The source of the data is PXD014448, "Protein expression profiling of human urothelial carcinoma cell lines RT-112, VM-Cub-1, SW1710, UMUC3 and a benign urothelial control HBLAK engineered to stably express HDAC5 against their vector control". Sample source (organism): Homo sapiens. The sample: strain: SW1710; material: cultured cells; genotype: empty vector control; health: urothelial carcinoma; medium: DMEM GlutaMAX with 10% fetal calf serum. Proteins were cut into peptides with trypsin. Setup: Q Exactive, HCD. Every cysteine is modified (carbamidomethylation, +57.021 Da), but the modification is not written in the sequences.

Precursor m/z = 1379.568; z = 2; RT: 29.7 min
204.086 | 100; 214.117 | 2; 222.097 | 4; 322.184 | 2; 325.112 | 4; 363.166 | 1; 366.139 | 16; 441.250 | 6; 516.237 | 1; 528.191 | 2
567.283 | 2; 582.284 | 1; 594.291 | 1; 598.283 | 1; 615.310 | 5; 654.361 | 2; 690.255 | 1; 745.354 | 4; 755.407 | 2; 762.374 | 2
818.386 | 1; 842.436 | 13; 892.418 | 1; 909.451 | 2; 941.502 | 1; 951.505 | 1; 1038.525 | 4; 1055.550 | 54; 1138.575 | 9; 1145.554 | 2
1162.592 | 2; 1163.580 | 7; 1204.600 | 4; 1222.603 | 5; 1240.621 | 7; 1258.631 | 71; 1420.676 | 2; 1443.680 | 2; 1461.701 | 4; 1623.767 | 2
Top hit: N[Glycan:HexNAc2Hex8]VSTNVFFK (90%)
Calculated monoisotopic mass: 2757.1261 Da | Share of listed intensity explained: 82% | Bond coverage: 8 of 8 | Order taken from the database: none
Matched peaks:
HexNAc oxonium	204.086
Y1	1258.631
Y0	1055.550
HexHexNAc oxonium	366.139
y7	842.436
y3	441.250
b6	615.310
b7-NH3	745.354
Y2	1461.701
Hex2HexNAc oxonium	528.191
Y3	1623.767
b7	762.374
b2	214.117
y5	654.361
y6	755.407
b8	909.451
b6-NH3	598.283
b5	516.237
y8	941.502
b8-NH3	892.418